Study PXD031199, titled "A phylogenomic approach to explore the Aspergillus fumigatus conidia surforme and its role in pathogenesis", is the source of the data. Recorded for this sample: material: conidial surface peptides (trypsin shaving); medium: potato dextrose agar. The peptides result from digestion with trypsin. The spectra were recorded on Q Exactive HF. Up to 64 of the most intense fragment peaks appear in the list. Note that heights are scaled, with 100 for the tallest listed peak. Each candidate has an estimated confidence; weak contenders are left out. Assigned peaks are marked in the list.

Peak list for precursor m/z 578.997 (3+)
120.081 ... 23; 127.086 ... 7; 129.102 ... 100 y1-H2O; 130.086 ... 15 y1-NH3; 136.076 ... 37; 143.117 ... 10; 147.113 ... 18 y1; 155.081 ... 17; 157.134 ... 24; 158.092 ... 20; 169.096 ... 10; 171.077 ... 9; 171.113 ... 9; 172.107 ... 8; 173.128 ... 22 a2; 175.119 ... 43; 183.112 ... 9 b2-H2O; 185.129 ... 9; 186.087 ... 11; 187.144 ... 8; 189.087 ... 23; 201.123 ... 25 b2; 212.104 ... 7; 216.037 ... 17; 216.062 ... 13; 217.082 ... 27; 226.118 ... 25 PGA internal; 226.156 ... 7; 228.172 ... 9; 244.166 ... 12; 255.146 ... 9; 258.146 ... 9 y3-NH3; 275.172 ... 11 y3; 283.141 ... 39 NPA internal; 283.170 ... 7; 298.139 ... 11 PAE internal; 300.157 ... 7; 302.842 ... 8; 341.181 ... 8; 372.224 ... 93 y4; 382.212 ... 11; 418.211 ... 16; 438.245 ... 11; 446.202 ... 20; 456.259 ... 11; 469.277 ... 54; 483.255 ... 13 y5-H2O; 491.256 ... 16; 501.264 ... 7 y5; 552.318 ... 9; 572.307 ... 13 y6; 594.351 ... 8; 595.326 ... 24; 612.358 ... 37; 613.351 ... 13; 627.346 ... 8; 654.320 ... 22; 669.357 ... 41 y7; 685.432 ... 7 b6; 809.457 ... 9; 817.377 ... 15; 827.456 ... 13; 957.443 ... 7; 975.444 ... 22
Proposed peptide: ISVKKEPGLNPAEPGAK
Confidence: 99%
Alternative assignments: none
Modified residues: none | Theoretical neutral mass: 1733.9676 Da | Cleavages seen: 8 of 16 | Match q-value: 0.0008 | Neutral mass: 1733.969 Da